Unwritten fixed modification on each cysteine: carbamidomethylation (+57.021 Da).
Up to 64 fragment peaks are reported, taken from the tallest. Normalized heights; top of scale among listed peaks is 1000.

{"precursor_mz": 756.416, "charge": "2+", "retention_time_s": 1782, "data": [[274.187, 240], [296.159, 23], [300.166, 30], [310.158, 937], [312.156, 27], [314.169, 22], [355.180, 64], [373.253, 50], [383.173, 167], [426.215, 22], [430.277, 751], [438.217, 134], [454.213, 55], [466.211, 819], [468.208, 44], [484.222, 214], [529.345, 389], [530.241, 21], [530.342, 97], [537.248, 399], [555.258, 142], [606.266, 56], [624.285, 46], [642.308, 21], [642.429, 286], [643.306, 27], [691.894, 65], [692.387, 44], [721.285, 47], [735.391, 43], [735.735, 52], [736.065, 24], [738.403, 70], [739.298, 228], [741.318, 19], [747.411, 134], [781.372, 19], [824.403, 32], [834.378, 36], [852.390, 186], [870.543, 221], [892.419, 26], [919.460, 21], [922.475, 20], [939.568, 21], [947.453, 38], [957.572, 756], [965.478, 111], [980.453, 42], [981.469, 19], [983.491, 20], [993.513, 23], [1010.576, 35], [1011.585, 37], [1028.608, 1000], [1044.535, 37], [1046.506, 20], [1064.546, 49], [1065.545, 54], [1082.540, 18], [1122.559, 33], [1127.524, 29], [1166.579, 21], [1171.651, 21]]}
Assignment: EK[+226.0776]ASDLLVGVVR [highly likely]
Mods: biotinylation on K2; Molecular formula: C66H114N18O20S; Calculated monoisotopic mass: 1510.8177 Da; Bonds covered: 9 of 11; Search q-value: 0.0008; Residues whose order the peaks leave open: D5-L6, V11-R12
Peak identities:
| m/z | ion |
|---|---|
| 274.187 | y2 |
| 373.253 | y3 |
| 426.215 | internal-K[+226.0776]A |
| 430.277 | y4 |
| 466.211 | b2-H2O |
| 484.222 | b2 |
| 529.345 | y5 |
| 537.248 | b3-H2O |
| 555.258 | b3 |
| 624.285 | b4-H2O |
| 642.429 | y6 |
| 691.894 | y11++ |
| 747.411 | prec-H2O++ |
| 852.390 | b6-H2O |
| 870.543 | y8 |
| 939.568 | y9-H2O |
| 957.572 | y9 |
| 965.478 | b7-H2O |
| 983.491 | b7 |
| 1011.585 | y10-NH3 |
| 1028.608 | y10 |
| 1064.546 | b8-H2O |
| 1065.545 | b8-H2O isotope |

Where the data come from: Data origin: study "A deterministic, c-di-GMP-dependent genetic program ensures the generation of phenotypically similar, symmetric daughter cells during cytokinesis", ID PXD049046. Organism of origin: Myxococcus xanthus. Sample details: material: cells; treatment: biotin 100 µM and cephalexin 35 µg/ml; time: 4 h; medium: 1% CTT liquid medium; extract: streptavidin enrichment of biotinylated proteins, on-bead tryptic digest. Digestion enzyme: trypsin. Fragmentation was carried out by HCD, with Orbitrap Exploris 480 as the instrument.